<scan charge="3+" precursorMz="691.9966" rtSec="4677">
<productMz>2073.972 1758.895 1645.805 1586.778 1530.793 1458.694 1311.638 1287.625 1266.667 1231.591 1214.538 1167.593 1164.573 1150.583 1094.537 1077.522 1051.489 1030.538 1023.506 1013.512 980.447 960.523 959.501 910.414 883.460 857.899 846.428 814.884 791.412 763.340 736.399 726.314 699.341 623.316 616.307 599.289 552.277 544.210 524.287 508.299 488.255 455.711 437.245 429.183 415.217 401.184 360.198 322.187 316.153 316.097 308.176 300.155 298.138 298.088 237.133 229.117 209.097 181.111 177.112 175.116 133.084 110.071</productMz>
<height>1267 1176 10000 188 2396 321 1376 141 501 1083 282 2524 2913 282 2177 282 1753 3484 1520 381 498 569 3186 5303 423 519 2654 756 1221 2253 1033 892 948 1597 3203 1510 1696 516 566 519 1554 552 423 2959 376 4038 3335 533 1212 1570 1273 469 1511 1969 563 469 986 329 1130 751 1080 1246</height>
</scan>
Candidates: {"C[+39.9949]TAIDSIVHAIFM[+15.9949]QQGQR": "70%", "another sequence or form": "30%"}
Observed mass: 2072.968 Da
Marked peaks:
  110.071 immonium H
  175.116 y1+
  229.117 int(ID)
  237.133 int(VH)
  298.088 b3-H2O+
  300.155 int(AID)
  316.097 b3+
  322.187 int(HAI)
  360.198 y3+
  401.184 a4+
  415.217 int(DSIV)
  429.183 b4+
  455.711 y7++
  488.255 y4+
  544.210 b5+
  599.289 y5-NH3+
  616.307 y5+
  726.314 b7-H2O+
  763.340 y6+
  814.884 y14-NH3++
  857.899 b15++
  910.414 y7+
  959.501 y8-CH4SO+
  980.447 b9+
  1023.506 y8+
  1030.538 y9-CH4SO+
  1051.489 b10+
  1077.522 y9-NH3+
  1094.537 y9+
  1164.573 b11+
  1167.593 y10-CH4SO+
  1231.591 y10+
  1266.667 y11-CH4SO+
  1311.638 b12+
  1458.694 b13+
  1530.793 y13+
  1645.805 y14+
  1758.895 y15+
  2073.972 parent+

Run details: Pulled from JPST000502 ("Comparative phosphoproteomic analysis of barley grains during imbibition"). Experimental condition: organism: Hordeum vulgare; strain: Golden Promise; material: embryo; extract: phosphopeptide enrichment (HAMMOC, titania). Protease used: trypsin. MS used: TripleTOF 5600.